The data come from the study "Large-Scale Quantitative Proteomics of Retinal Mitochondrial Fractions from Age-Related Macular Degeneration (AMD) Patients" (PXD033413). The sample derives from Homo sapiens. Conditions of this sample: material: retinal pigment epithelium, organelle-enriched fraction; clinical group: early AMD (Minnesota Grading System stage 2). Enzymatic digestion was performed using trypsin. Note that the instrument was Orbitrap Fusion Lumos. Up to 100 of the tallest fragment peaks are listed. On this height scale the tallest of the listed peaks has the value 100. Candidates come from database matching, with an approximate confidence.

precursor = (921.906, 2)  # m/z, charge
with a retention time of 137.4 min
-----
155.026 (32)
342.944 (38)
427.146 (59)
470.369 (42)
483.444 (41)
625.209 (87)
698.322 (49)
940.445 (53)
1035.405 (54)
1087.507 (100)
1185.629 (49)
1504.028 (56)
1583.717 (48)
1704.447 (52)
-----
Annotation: 1087.51 -> y8 | 625.21 -> b6-H2O | 427.15 -> b4 | 940.45 -> y7 | 698.32 -> y5
Potential peptides:
1) [-17.0265]-QAEDSELFELDYC[+57.0215]LK | probable
Modifications: cyclisation to pyroglutamate on the N-terminus and carbamidomethylation on C13 | Molecular formula: C81H119N17O30S | Matched intensity: 46% | Source protein: Insulin receptor (INSR, P06213) | Residues: 662-676 | Species: Homo sapiens